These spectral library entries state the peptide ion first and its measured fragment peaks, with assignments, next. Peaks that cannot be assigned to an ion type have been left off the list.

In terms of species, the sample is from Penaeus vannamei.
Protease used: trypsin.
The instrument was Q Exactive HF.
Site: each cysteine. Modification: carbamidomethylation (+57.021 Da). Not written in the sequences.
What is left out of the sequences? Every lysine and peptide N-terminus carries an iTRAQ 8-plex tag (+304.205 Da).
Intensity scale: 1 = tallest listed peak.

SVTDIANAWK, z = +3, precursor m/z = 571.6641
159.091 (I=0.41) <immonium W>,
186.087 (I=0.13) <int. AN>,
201.124 (I=0.10) <int. VT>,
310.687 (I=0.11) <y(2)-NH3++>,
392.243 (I=0.13) <b(1)+>,
451.315 (I=1.00) <y(1)+>,
491.313 (I=0.16) <b(2)+>,
637.395 (I=0.36) <y(2)+>,
707.385 (I=0.92) <b(4)+>,
820.469 (I=0.26) <b(5)+>,
891.500 (I=0.17) <b(6)+>
How sure: 0.99

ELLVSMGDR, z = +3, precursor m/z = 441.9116
104.053 (I=0.17) <immonium M>,
158.092 (I=0.11) <y(1)-NH3+>,
175.119 (I=0.44) <y(1)+>,
330.139 (I=0.13) <y(3)-NH3+>,
347.166 (I=0.25) <y(3)+>,
434.252 (I=0.98) <b(1)+>,
478.207 (I=0.23) <y(4)+>,
519.341 (I=0.14) <a(2)+>,
547.336 (I=1.00) <b(2)+>,
565.239 (I=0.81) <y(5)+>,
632.426 (I=0.10) <a(3)+>,
660.419 (I=0.46) <b(3)+>,
664.308 (I=0.39) <y(6)+>
How sure: 0.99